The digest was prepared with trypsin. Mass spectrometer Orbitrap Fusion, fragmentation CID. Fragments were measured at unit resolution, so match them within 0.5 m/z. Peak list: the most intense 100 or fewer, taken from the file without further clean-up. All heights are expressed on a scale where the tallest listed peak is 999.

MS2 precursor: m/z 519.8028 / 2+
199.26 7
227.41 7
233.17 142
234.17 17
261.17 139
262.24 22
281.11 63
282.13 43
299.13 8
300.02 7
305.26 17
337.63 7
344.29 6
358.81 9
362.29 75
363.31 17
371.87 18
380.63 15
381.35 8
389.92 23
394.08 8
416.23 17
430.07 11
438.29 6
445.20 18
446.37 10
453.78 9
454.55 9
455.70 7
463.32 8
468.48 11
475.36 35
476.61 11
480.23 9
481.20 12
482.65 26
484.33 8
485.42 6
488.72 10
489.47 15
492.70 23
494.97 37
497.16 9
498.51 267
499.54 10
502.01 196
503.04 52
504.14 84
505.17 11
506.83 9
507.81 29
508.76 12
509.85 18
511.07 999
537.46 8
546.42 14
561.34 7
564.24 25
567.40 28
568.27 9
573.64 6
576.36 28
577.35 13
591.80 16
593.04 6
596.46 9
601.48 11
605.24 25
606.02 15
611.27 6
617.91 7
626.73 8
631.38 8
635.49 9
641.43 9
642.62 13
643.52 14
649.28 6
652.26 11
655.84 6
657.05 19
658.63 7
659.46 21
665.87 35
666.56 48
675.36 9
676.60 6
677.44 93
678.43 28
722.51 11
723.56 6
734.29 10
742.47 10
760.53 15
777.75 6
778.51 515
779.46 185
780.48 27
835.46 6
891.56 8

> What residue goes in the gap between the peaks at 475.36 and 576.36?
The match is threonine (T): gap 101.00, residue mass 101.05.

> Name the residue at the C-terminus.
K = lysine.

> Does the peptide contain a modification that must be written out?
No reportable modification.

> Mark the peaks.
475.36 -> y5 | 576.36 -> y6 +T | 778.51 -> y8 +TT | 389.92 -> y8++ | 261.17 -> b2 +FL | 564.24 -> b5 +TTT | 233.17 -> a2 | 677.44 -> y7 or b6 | 511.07 -> prec-H2O++ | 577.35 -> y6 isotope | 779.46 -> y8 isotope

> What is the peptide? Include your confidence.
FLTTTLGTGK
Chance of being right: 99%

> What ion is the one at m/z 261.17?
What appears at m/z 261.17 is b2, namely the first 2 residues (FL), charge 1+.

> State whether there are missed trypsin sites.
No, none.

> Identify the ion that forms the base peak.
m/z: 511.07 | Ion: prec-H2O++ | Description: the whole peptide after loss of water